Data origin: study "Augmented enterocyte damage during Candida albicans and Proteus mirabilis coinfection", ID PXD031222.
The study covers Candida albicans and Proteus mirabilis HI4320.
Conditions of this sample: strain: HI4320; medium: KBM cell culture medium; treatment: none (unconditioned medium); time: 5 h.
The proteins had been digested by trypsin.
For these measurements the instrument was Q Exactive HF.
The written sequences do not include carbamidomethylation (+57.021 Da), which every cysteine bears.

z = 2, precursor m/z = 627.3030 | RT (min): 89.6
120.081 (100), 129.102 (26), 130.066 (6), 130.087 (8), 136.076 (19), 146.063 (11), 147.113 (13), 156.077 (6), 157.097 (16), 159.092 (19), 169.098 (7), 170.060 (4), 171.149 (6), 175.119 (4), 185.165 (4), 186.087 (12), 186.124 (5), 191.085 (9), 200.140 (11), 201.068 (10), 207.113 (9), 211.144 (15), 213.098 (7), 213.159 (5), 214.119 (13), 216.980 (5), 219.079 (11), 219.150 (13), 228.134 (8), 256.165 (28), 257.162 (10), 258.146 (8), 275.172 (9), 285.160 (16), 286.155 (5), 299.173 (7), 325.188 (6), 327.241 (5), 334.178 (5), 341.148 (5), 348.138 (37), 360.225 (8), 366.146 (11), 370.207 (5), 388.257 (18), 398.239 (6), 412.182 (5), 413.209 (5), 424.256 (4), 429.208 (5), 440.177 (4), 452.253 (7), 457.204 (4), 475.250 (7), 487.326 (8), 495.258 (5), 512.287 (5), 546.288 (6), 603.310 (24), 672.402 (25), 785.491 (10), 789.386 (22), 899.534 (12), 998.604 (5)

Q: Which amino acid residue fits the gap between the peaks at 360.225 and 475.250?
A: With a residue mass of 115.027, aspartate (D) matches the gap of 115.025.

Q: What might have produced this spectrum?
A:
1) MSFVWGADNVK (prob. 0.99)

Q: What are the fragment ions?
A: 120.081 imm. F, 129.102 y1-H2O, 130.087 y1-NH3, 147.113 y1, 159.092 imm. W, 191.085 a2, 201.068 b2-H2O, 219.079 b2, 334.178 int(SFV), 348.138 b3-H2O, 360.225 y3, 366.146 b3, 475.250 y4, 546.288 y5, 603.310 y6, 789.386 y7